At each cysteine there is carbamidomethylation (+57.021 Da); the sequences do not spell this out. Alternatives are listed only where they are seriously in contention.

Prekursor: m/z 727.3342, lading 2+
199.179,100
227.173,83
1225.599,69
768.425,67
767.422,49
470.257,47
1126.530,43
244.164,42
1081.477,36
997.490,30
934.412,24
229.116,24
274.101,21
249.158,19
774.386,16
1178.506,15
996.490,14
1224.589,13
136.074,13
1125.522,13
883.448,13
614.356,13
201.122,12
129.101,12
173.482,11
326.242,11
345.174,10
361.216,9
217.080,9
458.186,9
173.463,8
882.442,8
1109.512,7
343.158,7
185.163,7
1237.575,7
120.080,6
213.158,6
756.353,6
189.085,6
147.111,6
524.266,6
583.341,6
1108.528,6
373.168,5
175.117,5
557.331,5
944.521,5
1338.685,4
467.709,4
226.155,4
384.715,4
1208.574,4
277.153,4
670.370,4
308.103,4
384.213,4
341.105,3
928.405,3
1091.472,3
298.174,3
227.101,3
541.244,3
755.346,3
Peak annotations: 175.117 [y(1) +R]; 361.216 [y(3) +SV]; 557.331 [y(5) +PV]; 614.356 [y(6) +G]; 774.386 [y(7) +C]; 934.412 [y(8) +C]; 467.709 [y(8)^2+]; 1081.477 [y(9) +F]; 541.244 [y(9)^2+]; 1237.575 [y(11) +GV]; 217.080 [b(2) +SE]; 274.101 [b(3) +G]; 373.168 [b(4) +V]; 189.085 [a(2)]; 345.174 [a(4)]; 120.080 [imm F]
Proposed sequence: SEGVFCCGPVSVR, 0.99
Mods: only the fixed ones; Chemical formula: C60H96N18O20S2; Calculated monoisotopic mass: 1452.6490 Da; Precursor mass error: +3.4 ppm; Residues whose order the peaks leave open: S1-E2, P9-V10, S11-V12

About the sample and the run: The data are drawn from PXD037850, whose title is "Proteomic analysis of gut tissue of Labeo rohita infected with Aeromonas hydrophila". Taxonomy: Labeo rohita. Sample conditions: material: intestine tissue; treatment: vehicle (PBS injection); time: 48 hours post infection. Enzymatic digestion was performed using trypsin. These are HCD spectra acquired on Orbitrap Fusion.